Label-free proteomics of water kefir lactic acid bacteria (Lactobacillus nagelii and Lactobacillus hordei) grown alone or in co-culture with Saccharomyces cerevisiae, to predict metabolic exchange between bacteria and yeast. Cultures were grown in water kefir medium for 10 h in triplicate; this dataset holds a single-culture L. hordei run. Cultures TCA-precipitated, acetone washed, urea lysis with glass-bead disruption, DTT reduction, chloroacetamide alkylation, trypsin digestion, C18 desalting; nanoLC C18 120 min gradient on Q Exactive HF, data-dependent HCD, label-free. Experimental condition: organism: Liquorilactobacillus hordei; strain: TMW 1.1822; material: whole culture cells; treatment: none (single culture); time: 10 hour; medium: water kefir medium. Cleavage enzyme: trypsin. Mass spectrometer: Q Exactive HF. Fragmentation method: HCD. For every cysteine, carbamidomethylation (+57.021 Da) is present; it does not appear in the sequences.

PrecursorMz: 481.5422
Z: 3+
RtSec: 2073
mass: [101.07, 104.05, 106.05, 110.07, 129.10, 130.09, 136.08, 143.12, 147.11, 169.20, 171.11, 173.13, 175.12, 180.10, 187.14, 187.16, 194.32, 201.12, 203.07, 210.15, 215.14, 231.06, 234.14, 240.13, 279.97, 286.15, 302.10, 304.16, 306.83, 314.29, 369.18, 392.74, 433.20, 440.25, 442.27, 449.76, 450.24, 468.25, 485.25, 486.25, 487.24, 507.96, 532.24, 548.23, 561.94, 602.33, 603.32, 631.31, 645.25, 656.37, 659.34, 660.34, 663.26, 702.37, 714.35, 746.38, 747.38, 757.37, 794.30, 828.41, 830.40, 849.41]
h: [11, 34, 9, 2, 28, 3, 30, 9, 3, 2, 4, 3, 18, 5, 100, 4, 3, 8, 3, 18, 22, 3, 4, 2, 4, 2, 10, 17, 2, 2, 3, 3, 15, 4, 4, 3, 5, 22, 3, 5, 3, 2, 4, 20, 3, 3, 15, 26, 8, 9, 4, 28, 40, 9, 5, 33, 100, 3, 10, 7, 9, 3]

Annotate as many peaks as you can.
imm M: 104.05
imm Y: 136.08
y1+: 175.12
y2-H2O+: 286.15
y2+: 304.16
y3+: 433.20
b4-H2O+: 468.25
y4+: 548.23
b5-H2O+: 631.31
y5-H2O+: 645.25
y5+: 663.26
y6+: 794.30

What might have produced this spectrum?
EEKVYMDDEER
Confidence: 0.99